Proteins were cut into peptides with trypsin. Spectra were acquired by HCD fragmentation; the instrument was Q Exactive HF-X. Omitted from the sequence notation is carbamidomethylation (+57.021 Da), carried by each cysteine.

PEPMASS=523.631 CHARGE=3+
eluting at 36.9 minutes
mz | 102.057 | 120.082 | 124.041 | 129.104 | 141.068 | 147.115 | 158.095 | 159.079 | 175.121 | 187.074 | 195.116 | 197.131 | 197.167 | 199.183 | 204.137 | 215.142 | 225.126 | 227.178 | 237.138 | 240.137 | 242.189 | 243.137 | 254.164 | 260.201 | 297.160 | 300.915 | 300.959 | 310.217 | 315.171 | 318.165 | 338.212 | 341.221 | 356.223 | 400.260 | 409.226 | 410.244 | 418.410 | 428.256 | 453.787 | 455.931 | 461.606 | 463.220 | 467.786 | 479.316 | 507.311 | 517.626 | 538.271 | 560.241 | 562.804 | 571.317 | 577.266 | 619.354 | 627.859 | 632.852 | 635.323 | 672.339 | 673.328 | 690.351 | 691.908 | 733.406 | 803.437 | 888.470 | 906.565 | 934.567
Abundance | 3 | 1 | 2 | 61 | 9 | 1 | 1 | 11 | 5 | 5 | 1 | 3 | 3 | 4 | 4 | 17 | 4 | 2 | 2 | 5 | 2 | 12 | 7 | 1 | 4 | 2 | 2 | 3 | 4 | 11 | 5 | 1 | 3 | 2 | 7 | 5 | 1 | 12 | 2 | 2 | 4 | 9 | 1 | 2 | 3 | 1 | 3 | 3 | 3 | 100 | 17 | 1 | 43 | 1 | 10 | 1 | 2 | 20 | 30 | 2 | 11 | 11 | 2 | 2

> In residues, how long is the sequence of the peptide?
Peptide length = 14 residues.

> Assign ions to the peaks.
175.12 (y1); 409.23 (y3); 538.27 (y4); 635.32 (y5); 318.17 (y5 2+); 888.47 (y8); 571.32 (y10 2+); 627.86 (y11 2+); 691.91 (y12 2+); 461.61 (y12 3+); 187.07 (b2); 315.17 (b3); 428.26 (b4); 934.57 (b9); 467.79 (b9 2+); 158.10 (y1-NH3); 562.80 (y10-NH3 2+); 297.16 (b3-H2O); 410.24 (b4-H2O); 159.08 (a2); 400.26 (a4); 906.57 (a9); 517.63 (precursor-H2O 3+); 197.13 (internal VP); 242.19 (internal KI); 254.16 (internal PR); 507.31 (internal PRPGV); 102.06 (immonium E); 120.08 (immonium F)

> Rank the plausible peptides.
GEKIPRPGVPESFR
Confidence: 0.99